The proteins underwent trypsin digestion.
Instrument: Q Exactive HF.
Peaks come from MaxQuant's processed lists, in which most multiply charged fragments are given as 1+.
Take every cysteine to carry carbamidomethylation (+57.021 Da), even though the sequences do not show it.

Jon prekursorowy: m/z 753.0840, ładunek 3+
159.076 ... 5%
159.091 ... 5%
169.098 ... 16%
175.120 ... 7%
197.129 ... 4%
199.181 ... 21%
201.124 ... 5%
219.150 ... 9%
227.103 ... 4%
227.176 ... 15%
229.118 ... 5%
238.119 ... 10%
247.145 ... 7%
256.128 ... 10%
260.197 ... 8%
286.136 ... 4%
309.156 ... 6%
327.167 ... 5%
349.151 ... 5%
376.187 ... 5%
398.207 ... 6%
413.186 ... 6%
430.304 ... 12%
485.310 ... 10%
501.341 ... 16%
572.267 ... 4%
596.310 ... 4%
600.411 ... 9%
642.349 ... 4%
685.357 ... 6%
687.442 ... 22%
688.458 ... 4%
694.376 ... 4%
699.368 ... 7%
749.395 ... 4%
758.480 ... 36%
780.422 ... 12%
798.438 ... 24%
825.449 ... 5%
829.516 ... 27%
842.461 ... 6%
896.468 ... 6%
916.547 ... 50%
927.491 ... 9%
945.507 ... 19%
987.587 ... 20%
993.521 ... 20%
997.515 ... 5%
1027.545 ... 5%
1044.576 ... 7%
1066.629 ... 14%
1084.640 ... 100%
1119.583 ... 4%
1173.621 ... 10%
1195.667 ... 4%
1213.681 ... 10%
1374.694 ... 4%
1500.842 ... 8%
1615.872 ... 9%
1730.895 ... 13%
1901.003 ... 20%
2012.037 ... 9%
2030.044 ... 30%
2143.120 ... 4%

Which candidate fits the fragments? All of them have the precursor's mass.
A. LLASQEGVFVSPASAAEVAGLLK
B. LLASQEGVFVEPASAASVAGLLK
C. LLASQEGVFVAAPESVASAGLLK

B

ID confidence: 99%
Identified fragments: AS internal at 159.08 | PA internal at 169.10 | a2+ at 199.18 | VE-CO internal at 201.12 | VF-CO internal at 219.15 | EP internal at 227.10 | b2+ at 227.18 | VE internal at 229.12 | PAS-H2O internal at 238.12 | VF internal at 247.15 | PAS internal at 256.13 | y2+ at 260.20 | PASA internal at 327.17 | FVE internal at 376.19 | PASAA internal at 398.21 | y4+ at 430.30 | y5+ at 501.34 | y6+ at 600.41 | b6+ at 642.35 | y7+ at 687.44 | b7+ at 699.37 | y8+ at 758.48 | b8-H2O+ at 780.42 | b8+ at 798.44 | y9+ at 829.52 | y10+ at 916.55 | b9-H2O+ at 927.49 | b9+ at 945.51 | y11+ at 987.59 | b10-NH3+ at 1027.55 | b10+ at 1044.58 | y12-H2O+ at 1066.63 | y12+ at 1084.64 | b11+ at 1173.62 | y13-H2O+ at 1195.67 | y13+ at 1213.68